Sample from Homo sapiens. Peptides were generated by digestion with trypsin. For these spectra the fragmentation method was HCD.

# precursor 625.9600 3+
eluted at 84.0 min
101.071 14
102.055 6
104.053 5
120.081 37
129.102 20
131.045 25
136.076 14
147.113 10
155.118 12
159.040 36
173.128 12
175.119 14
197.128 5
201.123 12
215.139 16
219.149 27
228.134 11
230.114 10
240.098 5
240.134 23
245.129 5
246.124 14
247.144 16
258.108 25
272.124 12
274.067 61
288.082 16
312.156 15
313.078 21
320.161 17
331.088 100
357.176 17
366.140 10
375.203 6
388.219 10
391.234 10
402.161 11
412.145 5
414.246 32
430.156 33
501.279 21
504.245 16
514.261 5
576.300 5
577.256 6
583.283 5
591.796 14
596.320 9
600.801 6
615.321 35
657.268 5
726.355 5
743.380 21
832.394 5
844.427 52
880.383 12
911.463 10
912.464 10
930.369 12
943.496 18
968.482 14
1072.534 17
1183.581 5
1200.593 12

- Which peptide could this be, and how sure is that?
    [Carbamyl]-DDGVFVQEVTQNSPAAR - 0.90

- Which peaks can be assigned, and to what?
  {"immonium Q": 101.071, "immonium E": 102.055, "immonium F": 120.081, "a1": 131.045, "b1": 159.040, "internal-VT-CO": 173.128, "y1": 175.119, "internal-VT": 201.123, "internal-VF-CO": 219.149, "internal-VQ": 228.134, "internal-TQ": 230.114, "internal-QE-H2O": 240.098, "internal-PAA": 240.134, "internal-VF": 247.144, "internal-QE": 258.108, "internal-DGV": 272.124, "b2": 274.067, "b3-H2O": 313.078, "b3": 331.088, "internal-VQE": 357.176, "internal-FVQ": 375.203, "a4": 402.161, "b4-H2O": 412.145, "y4": 414.246, "b4": 430.156, "y5": 501.279, "internal-FVQE": 504.245, "y11-H2O^2": 591.796, "y11^2": 600.801, "y6": 615.321, "y7-NH3": 726.355, "y7": 743.380, "y8": 844.427, "y9": 943.496, "y10": 1072.534, "y11": 1200.593}

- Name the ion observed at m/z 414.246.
  The peak at m/z 414.246 is y4: the last 4 residues (PAAR), charge 1+.

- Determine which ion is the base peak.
  At m/z 331.088 the ion is b3, which denotes the first 3 residues (DDG), charge 1+.

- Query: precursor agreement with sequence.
  The calculated value is m/z 625.9659, and the resulting error is -9.4 ppm.

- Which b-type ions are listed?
  b1, b2, b3 and b4.